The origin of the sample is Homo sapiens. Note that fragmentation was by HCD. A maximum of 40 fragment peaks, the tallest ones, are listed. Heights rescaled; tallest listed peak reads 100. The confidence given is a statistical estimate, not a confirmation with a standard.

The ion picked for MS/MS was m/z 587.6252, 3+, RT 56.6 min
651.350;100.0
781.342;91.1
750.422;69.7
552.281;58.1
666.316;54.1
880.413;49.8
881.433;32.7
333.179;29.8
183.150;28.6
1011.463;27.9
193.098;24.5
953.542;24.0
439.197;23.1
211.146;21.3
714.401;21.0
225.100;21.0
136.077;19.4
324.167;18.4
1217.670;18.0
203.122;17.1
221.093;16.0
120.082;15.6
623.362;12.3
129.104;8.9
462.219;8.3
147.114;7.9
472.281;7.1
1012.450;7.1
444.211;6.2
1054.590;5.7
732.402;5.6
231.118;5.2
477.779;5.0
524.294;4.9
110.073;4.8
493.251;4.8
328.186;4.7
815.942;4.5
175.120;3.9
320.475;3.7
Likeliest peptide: SHVDLVVMVDGFEGEK
Probability: 99%
Modified residues: none | Molecular formula: C77H121N19O26S | Matched intensity: 70% | Bond coverage: 12 of 15 | Protein: Serine--tRNA ligase, cytoplasmic (SARS1, P49591) | Observed mass: 1759.854 Da | Stretches of unproven order: S1-H2, G11-F12, G14-E15
Peak labels: [(147.114, "y1 +K"), (333.179, "y3 +GE"), (462.219, "y4 +E"), (666.316, "y6 +GF"), (781.342, "y7 +D"), (880.413, "y8 +V"), (1011.463, "y9 +M"), (225.100, "b2 +SH"), (324.167, "b3 +V"), (439.197, "b4 +D"), (552.281, "b5 +L"), (651.350, "b6 +V"), (750.422, "b7 +V"), (129.104, "y1-H2O"), (444.211, "y4-H2O"), (732.402, "b7-H2O"), (203.122, "int(VM-CO)"), (231.118, "int(VM)"), (110.073, "imm H"), (120.082, "imm F")]